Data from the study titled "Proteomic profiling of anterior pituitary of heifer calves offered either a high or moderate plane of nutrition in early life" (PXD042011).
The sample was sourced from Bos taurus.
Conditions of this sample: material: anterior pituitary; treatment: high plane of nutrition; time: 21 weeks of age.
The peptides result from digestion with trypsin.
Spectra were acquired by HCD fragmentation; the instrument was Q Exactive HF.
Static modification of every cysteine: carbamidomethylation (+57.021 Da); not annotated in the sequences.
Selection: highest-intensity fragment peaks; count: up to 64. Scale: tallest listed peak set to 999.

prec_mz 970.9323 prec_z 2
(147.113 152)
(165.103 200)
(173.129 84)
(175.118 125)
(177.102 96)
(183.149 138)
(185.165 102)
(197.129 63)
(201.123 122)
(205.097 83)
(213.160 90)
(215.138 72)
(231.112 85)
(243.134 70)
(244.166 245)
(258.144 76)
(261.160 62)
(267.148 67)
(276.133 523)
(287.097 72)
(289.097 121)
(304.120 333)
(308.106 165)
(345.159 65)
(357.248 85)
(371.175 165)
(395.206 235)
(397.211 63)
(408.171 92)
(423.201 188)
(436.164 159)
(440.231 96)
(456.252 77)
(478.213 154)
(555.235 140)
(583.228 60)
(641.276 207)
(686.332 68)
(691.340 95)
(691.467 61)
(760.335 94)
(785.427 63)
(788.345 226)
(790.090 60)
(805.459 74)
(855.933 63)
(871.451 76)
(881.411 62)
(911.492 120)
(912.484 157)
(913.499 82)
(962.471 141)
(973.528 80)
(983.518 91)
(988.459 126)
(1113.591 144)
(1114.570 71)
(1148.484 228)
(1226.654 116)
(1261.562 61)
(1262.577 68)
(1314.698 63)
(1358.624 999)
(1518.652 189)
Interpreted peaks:
147.113 → y1+
478.213 → y4+
641.276 → y5+
788.345 → y6+
988.459 → y8+
1148.484 → y9+
1261.562 → y10+
1358.624 → y11+
1518.652 → y12+
276.133 → b3+
423.201 → b4+
583.228 → b5+
258.144 → y2-H2O+
395.206 → a4+
555.235 → a5+
371.175 → int. CPI
Sequence: AGFFCPICSLFYSDEK (prob. 99%)
Calculated mass: 1939.8485 Da
Mass error: +0.8 ppm
Explained intensity: 43%
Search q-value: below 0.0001
Protein's organism: Bos taurus
Observed mass: 1939.850 Da
Order taken from the database: A1-F3, S9-L10, S13-E15